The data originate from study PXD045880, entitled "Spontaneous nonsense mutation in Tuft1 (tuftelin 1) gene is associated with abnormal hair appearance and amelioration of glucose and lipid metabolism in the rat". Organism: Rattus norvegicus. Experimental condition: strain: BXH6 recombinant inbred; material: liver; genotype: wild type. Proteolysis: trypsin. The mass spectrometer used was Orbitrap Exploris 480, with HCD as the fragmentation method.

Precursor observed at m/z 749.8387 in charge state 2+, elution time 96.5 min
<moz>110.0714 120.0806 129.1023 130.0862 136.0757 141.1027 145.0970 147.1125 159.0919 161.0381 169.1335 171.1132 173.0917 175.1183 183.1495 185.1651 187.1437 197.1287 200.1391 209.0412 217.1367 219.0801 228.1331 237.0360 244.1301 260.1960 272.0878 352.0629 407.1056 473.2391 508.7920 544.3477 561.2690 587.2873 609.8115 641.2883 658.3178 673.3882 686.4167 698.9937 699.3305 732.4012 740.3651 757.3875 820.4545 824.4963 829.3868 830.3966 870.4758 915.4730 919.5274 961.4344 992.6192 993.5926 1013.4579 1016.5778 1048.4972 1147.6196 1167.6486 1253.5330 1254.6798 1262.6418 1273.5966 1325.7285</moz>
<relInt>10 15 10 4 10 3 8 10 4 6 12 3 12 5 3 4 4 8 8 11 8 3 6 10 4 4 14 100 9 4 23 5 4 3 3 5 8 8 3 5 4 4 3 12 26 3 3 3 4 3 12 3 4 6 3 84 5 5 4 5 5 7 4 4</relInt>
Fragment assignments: {"Imm-F": 120.08, "y1-H2O": 129.10, "y1-NH3": 130.09, "y1": 147.11, "internal PV-CO": 169.13, "internal AV": 171.11, "internal PV": 197.13, "a2": 209.04, "b2": 237.04, "y2": 260.20, "b3": 352.06, "internal PVFE": 473.24, "y9^2+": 508.79, "y5": 544.35, "internal PVFENA": 658.32, "y6": 673.39, "y7": 820.45, "y8": 919.53, "y9": 1016.58, "y10": 1147.62, "y11": 1262.64}
Peptide matches: {"SC(mmts)DMPVFENAVIK": 0.99}
Modifications: methylthio (MMTS) blocking on C2 | Theoretical neutral mass: 1497.6666 Da | Explained intensity: 62% | Backbone bonds with an ion: 9 of 12 | Source protein: Cfh protein (Cfhr2l1, Q5FVP9) | Position in protein: 208-220 | Organism: Rattus norvegicus | Observed mass: 1497.663 Da | Order taken from the database: S1-C2, N9-V11